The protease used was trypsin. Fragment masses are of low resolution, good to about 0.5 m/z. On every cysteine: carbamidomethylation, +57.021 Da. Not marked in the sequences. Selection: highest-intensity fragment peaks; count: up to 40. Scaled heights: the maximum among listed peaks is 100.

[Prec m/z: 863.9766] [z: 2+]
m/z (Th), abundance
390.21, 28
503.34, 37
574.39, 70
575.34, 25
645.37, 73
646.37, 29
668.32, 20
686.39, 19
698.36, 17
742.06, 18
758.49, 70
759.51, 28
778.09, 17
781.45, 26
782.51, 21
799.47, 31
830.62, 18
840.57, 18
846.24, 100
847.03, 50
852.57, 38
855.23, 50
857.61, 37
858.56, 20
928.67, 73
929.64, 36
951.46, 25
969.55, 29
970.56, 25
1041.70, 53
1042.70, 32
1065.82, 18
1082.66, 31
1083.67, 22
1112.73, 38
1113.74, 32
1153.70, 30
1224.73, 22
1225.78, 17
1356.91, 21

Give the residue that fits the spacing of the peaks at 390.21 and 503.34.
The spacing comes out at 113.13. That corresponds to leucine or isoleucine (L/I), residue mass 113.08.

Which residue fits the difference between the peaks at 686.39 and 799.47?
Gap: 113.08 | Match: leucine or isoleucine (L/I) | Residue mass: 113.08

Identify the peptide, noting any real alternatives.
TAAGAGDAALAVLAALTGGR
How sure: near certain

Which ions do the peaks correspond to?
y7 = 645.37 | y10 = 928.67 | y6 = 574.39 | y8 = 758.49 | y11 = 1041.70 | p-H2O++ = 855.23 | y12 = 1112.73 | y5 = 503.34 | y9 = 857.61 | y10 M+1 = 929.64 | y12 M+1 = 1113.74 | y11 M+1 = 1042.70 | b13 = 1082.66 | b10 = 799.47 | b14 = 1153.70 | y7 M+1 = 646.37 | b12 = 969.55 | y8 M+1 = 759.51 | y4 = 390.21 | b10-H2O = 781.45 | y6 M+1 = 575.34 | b12-H2O = 951.46 | b13 M+1 = 1083.67 | b15 = 1224.73 | y9 M+1 = 858.56 | b9-H2O = 668.32 | b9 = 686.39 | y9-NH3 = 840.57 | b15 M+1 = 1225.78 | y18++ = 778.09

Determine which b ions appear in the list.
b9, b10, b12, b13, b14 and b15.

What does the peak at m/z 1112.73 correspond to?
That's y12 at m/z 1112.73, in other words the last 12 residues (ALAVLAALTGGR), charge 1+.

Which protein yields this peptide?
Nonsense-mediated mRNA decay factor SMG8 (CHLRE_07g347700v5, A0A2K3DL25), residues 216 to 235.